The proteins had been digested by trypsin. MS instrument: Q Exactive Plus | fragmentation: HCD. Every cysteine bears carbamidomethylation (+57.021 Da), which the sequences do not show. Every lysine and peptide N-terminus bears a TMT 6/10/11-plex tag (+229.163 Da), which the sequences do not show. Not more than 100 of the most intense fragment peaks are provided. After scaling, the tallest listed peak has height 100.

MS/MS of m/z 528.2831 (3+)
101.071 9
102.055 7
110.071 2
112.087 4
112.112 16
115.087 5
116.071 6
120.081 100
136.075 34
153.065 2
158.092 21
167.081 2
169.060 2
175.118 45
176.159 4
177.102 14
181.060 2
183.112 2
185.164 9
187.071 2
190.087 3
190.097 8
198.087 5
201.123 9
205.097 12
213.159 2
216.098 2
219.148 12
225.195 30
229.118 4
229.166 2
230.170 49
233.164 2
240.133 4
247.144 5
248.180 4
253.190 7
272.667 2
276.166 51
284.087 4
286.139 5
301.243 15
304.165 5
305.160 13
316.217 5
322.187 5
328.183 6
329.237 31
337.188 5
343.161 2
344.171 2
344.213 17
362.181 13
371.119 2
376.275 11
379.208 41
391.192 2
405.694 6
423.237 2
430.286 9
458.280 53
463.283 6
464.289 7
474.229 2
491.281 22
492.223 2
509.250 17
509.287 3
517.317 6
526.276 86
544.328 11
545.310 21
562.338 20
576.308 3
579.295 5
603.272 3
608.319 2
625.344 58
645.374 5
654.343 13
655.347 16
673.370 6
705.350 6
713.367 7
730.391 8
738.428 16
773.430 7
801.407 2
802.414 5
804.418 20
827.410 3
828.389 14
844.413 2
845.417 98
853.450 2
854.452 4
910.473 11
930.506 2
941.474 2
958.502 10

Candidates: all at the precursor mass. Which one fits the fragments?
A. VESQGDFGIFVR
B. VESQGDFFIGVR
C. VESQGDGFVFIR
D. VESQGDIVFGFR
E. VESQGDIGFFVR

Answer: D

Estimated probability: 99%
Interpreted peaks:
- 101.071: immonium Q
- 102.055: immonium E
- 112.087: immonium R-NH3
- 120.081: immonium F
- 158.092: y1-NH3+
- 175.118: y1+
- 177.102: internal-FG-CO
- 185.164: internal-IV-CO
- 198.087: internal-SQ-H2O
- 201.123: internal-DI-CO
- 205.097: internal-FG
- 213.159: internal-IV
- 216.098: internal-SQ
- 219.148: internal-VF-CO
- 229.118: internal-DI
- 230.170: tag ion
- 247.144: internal-VF
- 286.139: internal-GDI
- 301.243: a1+
- 304.165: internal-VFG
- 305.160: y2-NH3+
- 322.187: y2+
- 328.183: internal-DIV
- 329.237: b1+
- 362.181: y3-NH3+
- 379.208: y3+
- 430.286: a2+
- 458.280: b2+
- 509.250: y4-NH3+
- 517.317: a3+
- 526.276: y4+
- 545.310: b3+
- 608.319: y5-NH3+
- 625.344: y5+
- 645.374: a4+
- 673.370: b4+
- 713.367: b5-NH3+
- 730.391: b5+
- 738.428: y6+
- 827.410: b6-H2O+
- 828.389: b6-NH3+
- 845.417: b6+
- 853.450: y7+
- 910.473: y8+
- 930.506: a7+
- 941.474: b7-NH3+
- 958.502: b7+